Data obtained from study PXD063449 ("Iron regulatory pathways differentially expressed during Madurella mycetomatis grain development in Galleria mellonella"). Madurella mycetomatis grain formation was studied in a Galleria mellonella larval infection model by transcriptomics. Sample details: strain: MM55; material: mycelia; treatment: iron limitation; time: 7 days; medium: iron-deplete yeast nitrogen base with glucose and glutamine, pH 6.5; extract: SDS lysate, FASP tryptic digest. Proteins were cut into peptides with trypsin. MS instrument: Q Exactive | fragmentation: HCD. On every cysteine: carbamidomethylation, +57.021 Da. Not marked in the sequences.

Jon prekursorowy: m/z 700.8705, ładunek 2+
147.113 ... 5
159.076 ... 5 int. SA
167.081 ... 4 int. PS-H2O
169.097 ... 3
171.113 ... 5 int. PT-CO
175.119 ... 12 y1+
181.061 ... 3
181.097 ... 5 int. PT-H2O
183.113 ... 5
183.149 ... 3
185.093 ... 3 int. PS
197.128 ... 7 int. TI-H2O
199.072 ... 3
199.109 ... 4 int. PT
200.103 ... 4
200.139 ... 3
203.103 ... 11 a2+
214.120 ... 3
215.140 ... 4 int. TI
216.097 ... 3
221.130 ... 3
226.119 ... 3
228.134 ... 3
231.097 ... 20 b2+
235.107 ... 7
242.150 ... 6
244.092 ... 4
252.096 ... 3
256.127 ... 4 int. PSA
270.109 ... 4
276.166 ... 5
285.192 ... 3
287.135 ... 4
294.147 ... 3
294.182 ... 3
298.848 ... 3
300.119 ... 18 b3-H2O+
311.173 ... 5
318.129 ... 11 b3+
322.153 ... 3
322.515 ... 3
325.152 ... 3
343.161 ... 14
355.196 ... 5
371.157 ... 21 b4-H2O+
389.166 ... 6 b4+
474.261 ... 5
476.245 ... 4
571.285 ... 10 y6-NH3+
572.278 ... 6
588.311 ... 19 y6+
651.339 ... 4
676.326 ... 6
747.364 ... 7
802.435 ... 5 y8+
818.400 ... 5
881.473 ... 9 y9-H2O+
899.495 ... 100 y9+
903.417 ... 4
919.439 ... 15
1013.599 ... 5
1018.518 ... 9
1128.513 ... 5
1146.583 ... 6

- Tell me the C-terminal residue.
  Arginine, R.

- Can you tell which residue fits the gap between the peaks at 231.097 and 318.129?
  The separation is 87.032, consistent with serine (S) at residue mass 87.032.

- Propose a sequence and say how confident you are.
  TESAIPTIPSAASR (99%)

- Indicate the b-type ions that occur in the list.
  b2, b3 and b4.

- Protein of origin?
  Acetolactate synthase (MMYC01_209728, A0A175VPN9), residues 270 to 283.

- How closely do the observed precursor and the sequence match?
  The m/z calculates to 700.8726, so the error is -3.0 ppm.

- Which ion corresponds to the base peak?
  Identity of m/z 899.495: y9+ - the last 9 residues (PTIPSAASR), charge 1+.